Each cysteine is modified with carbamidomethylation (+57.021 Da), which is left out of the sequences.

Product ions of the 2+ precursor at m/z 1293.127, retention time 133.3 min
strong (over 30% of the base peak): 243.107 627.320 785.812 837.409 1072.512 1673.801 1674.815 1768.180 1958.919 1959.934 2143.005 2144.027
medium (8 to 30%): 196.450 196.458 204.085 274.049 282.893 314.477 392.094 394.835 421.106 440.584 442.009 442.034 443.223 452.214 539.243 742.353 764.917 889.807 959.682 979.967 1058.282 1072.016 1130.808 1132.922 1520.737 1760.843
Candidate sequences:
* NGALSPSPTSPGPTTLTTYDFASFR (fairly confident)
Formula: C115H173N29O39; Calculated mass: 2584.2445 Da; Bonds covered: 7 of 24; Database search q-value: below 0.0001; Species: Sparus aurata; Observed mass: 2584.239 Da; Order taken from the database: N1-A3, L4-S5, P6-S7, P8-T9, P11-Y19, F21-R25
Peaks accounted for:
742.353: y6
1673.801: y15
837.409: y15++
1760.843: y16
979.967: y18++
2143.005: y20
1072.016: y20++
243.107: b3
443.223: b5
627.320: b7
1958.919: b20
1072.512: y20++ iso1
1674.815: y15 iso1
1959.934: b20 iso1

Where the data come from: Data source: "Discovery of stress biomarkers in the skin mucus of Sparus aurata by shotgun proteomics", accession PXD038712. This one is from Sparus aurata. Sample conditions: material: skin mucus; treatment: hypoxia. Digest: trypsin. The instrument used was Q Exactive.